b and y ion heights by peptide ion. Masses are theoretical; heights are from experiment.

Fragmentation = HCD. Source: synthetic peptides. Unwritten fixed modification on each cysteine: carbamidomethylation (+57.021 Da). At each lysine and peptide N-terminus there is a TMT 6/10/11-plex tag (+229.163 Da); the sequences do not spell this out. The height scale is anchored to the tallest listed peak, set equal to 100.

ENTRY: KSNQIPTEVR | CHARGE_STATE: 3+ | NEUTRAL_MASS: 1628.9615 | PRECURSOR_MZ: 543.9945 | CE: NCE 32
mz & INTENSITY & Annotation \\
678.90 & 100 & b8 2+ \\
274.19 & 94 & y2 \\
515.33 & 84 & b5 2+ \\
458.78 & 63 & b4 2+ \\
601.33 & 47 & y5 \\
175.12 & 35 & y1 \\
614.38 & 15 & b7 2+ \\
728.43 & 14 & b9 2+ \\
394.76 & 11 & b3 2+ \\
1029.65 & 10 & b5 \\
714.41 & 9 & y6 \\
294.22 & 6 & b1 2+ \\
916.56 & 5 & b4 \\
301.17 & 4 & y5 2+ \\
337.73 & 4 & b2 2+ \\
1043.55 & 4 & y9 \\
842.47 & 3 & y7 \\
504.28 & 2 & y4 \\
563.85 & 2 & b6 2+ \\
956.52 & 2 & y8 \\
587.43 & 1 & b1 \\
$$$$

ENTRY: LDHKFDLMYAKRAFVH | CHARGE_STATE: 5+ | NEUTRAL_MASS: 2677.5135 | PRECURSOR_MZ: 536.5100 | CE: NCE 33
mz & INTENSITY & Annotation \\
405.57 & 100 & b6 3+ \\
156.08 & 83 & y1 \\
607.85 & 58 & b6 2+ \\
458.28 & 56 & b2 \\
610.86 & 45 & y8 2+ \\
676.38 & 32 & y9 2+ \\
298.17 & 29 & b3 2+ \\
318.20 & 29 & b4 3+ \\
732.92 & 24 & y10 2+ \\
476.80 & 23 & b4 2+ \\
790.43 & 23 & y11 2+ \\
443.26 & 21 & b7 3+ \\
488.95 & 19 & y10 3+ \\
664.39 & 18 & b7 2+ \\
863.97 & 17 & y12 2+ \\
695.40 & 15 & y13 3+ \\
529.33 & 14 & y7 2+ \\
367.23 & 12 & b5 3+ \\
595.34 & 6 & b3 \\
451.26 & 5 & y9 3+ \\
255.15 & 4 & y2 \\
576.31 & 4 & y12 3+ \\
729.91 & 4 & b8 2+ \\
343.25 & 3 & b1 \\
493.81 & 3 & y6 2+ \\
407.57 & 1 & y8 3+ \\
486.94 & 1 & b8 3+ \\
541.30 & 1 & b9 3+ \\
$$$$

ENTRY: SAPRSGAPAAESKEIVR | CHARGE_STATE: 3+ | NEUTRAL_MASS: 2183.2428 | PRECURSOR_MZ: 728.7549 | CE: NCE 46
mz & INTENSITY & Annotation \\
175.12 & 100 & y1 \\
388.24 & 55 & b2 \\
317.20 & 48 & b1 \\
387.27 & 25 & y3 \\
274.19 & 12 & y2 \\
612.83 & 10 & b11 2+ \\
1005.57 & 10 & b16 2+ \\
321.20 & 9 & b4 2+ \\
960.60 & 9 & y6 \\
393.23 & 8 & b6 2+ \\
785.45 & 8 & b6 \\
516.31 & 7 & y4 \\
477.27 & 6 & b8 2+ \\
480.81 & 6 & y6 2+ \\
856.48 & 6 & b7 \\
512.79 & 5 & b9 2+ \\
656.35 & 5 & b12 2+ \\
899.50 & 5 & b14 2+ \\
641.39 & 4 & b4 \\
1160.68 & 4 & y8 \\
1224.65 & 4 & b11 \\
428.75 & 3 & b7 2+ \\
548.31 & 3 & b10 2+ \\
$$$$

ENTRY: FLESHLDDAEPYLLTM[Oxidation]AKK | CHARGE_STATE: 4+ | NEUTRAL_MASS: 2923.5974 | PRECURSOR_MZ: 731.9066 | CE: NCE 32
mz & INTENSITY & Annotation \\
769.97 & 100 & y9 2+ \\
693.84 & 80 & b10 2+ \\
593.80 & 68 & b8 2+ \\
422.23 & 50 & b5 2+ \\
629.32 & 48 & b9 2+ \\
536.29 & 31 & b7 2+ \\
706.40 & 23 & b4 \\
478.77 & 17 & b6 2+ \\
619.37 & 16 & b3 \\
583.37 & 15 & y6 2+ \\
639.91 & 15 & y7 2+ \\
985.04 & 15 & y13 2+ \\
526.83 & 13 & y5 2+ \\
721.45 & 12 & y8 2+ \\
513.65 & 11 & y9 3+ \\
834.49 & 11 & y10 2+ \\
843.46 & 9 & b5 \\
870.01 & 8 & y11 2+ \\
376.28 & 6 & y1 \\
742.37 & 6 & b11 2+ \\
927.53 & 6 & y12 2+ \\
1386.67 & 5 & b10 \\
476.31 & 4 & y4 2+ \\
823.90 & 4 & b12 2+ \\
1041.58 & 4 & y14 2+ \\
402.79 & 3 & y3 2+ \\
490.32 & 2 & b2 \\
733.53 & 2 & y2 \\
740.41 & 2 & y15 3+ \\
804.57 & 2 & y3 \\
880.44 & 2 & b13 2+ \\
956.54 & 2 & b6 \\
367.27 & 1 & y2 2+ \\
377.24 & 1 & b1 \\
951.61 & 1 & y4 \\
1052.65 & 1 & y5 \\
1186.59 & 1 & b8 \\
1257.63 & 1 & b9 \\
$$$$

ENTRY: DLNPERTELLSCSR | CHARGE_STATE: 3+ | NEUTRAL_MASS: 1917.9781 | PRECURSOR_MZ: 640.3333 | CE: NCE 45
mz & INTENSITY & Annotation \\
345.20 & 100 & b1 \\
572.32 & 90 & b3 \\
175.12 & 52 & y1 \\
458.28 & 43 & b2 \\
592.81 & 36 & b8 2+ \\
509.21 & 25 & y4 \\
735.38 & 22 & y6 \\
622.30 & 21 & y5 \\
262.15 & 15 & y2 \\
649.35 & 13 & b9 2+ \\
965.47 & 13 & y8 \\
787.90 & 10 & y13 2+ \\
864.42 & 10 & y7 \\
798.42 & 9 & b5 \\
561.29 & 8 & y9 2+ \\
422.18 & 7 & y3 \\
477.76 & 7 & b6 2+ \\
528.29 & 6 & b7 2+ \\
674.34 & 5 & y11 2+ \\
705.89 & 4 & b10 2+ \\
669.38 & 3 & b4 \\
749.41 & 2 & b11 2+ \\
$$$$

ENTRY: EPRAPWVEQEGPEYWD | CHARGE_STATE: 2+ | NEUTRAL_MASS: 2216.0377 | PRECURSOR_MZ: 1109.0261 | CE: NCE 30
mz & INTENSITY & Annotation \\
867.94 & 100 & b13 2+ \\
949.47 & 71 & b14 2+ \\
359.21 & 48 & b1 \\
726.38 & 25 & b10 2+ \\
1042.51 & 24 & b15 2+ \\
754.89 & 20 & b11 2+ \\
1451.75 & 15 & b10 \\
1194.65 & 11 & b8 \\
597.83 & 10 & b8 2+ \\
1065.60 & 10 & b7 \\
1508.77 & 9 & b11 \\
661.86 & 8 & b9 2+ \\
683.40 & 8 & b4 \\
320.12 & 7 & y2 \\
766.30 & 7 & y6 \\
1858.84 & 7 & y15 \\
709.28 & 6 & y5 \\
966.54 & 6 & b6 \\
1322.71 & 6 & b9 \\
612.37 & 5 & b3 \\
483.19 & 4 & y3 \\
803.41 & 4 & b12 2+ \\
1734.86 & 4 & b13 \\
929.92 & 3 & y15 2+ \\
$$$$

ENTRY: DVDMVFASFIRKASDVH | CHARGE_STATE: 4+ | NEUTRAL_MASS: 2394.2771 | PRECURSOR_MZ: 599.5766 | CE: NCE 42
mz & INTENSITY & Annotation \\
559.29 & 100 & b3 \\
156.08 & 63 & y1 \\
690.33 & 54 & b4 \\
714.39 & 52 & b15 3+ \\
803.95 & 24 & y12 2+ \\
730.41 & 21 & y11 2+ \\
789.40 & 21 & b5 \\
255.15 & 17 & y2 \\
694.90 & 11 & y10 2+ \\
345.20 & 10 & b1 \\
444.27 & 10 & b2 \\
651.38 & 3 & y9 2+ \\
853.48 & 3 & y13 2+ \\
536.30 & 2 & y12 3+ \\
936.47 & 2 & b6 \\
976.52 & 2 & y15 2+ \\
457.20 & 1 & y4 \\
528.24 & 1 & y5 \\
1007.51 & 1 & b7 \\
$$$$

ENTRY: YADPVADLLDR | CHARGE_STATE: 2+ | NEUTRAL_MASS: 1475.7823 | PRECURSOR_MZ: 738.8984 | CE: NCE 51
mz & INTENSITY & Annotation \\
175.12 & 100 & y1 \\
579.30 & 86 & b3 \\
393.23 & 38 & b1 \\
516.31 & 32 & y4 \\
464.27 & 22 & b2 \\
676.35 & 14 & b4 \\
290.15 & 10 & y2 \\
898.50 & 9 & y8 \\
403.23 & 5 & y3 \\
775.42 & 5 & b5 \\
631.34 & 3 & y5 \\
961.48 & 3 & b7 \\
702.38 & 2 & y6 \\
846.46 & 1 & b6 \\
$$$$

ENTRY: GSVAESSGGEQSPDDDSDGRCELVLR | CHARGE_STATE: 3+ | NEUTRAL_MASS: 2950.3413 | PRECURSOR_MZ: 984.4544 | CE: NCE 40
mz & INTENSITY & Annotation \\
501.78 & 100 & y8 2+ \\
175.12 & 59 & y1 \\
673.37 & 49 & b5 \\
602.81 & 47 & y10 2+ \\
544.33 & 38 & b4 \\
473.29 & 35 & b3 \\
374.22 & 30 & b2 \\
1090.52 & 28 & b10 \\
660.32 & 27 & y11 2+ \\
789.43 & 26 & y6 \\
500.36 & 22 & y4 \\
760.40 & 22 & b6 \\
961.48 & 22 & b9 \\
717.84 & 21 & y12 2+ \\
1002.55 & 19 & y8 \\
847.44 & 16 & b7 \\
904.46 & 12 & b8 \\
288.20 & 11 & y2 \\
1218.58 & 11 & b11 \\
287.19 & 10 & b1 \\
629.40 & 10 & y5 \\
387.27 & 9 & y3 \\
823.88 & 8 & y14 2+ \\
1305.61 & 6 & b12 \\
931.42 & 4 & y16 2+ \\
1052.96 & 4 & y19 2+ \\
1140.00 & 4 & y21 2+ \\
867.39 & 3 & y15 2+ \\
1226.50 & 3 & b22 2+ \\
1240.04 & 3 & y23 2+ \\
1283.05 & 3 & b23 2+ \\
1319.64 & 3 & y11 \\
1389.12 & 3 & b25 2+ \\
1517.69 & 3 & b14 \\
559.29 & 2 & y9 2+ \\
1024.45 & 2 & y18 2+ \\
1096.48 & 2 & y20 2+ \\
1333.09 & 2 & y25 2+ \\
1632.72 & 2 & b15 \\
$$$$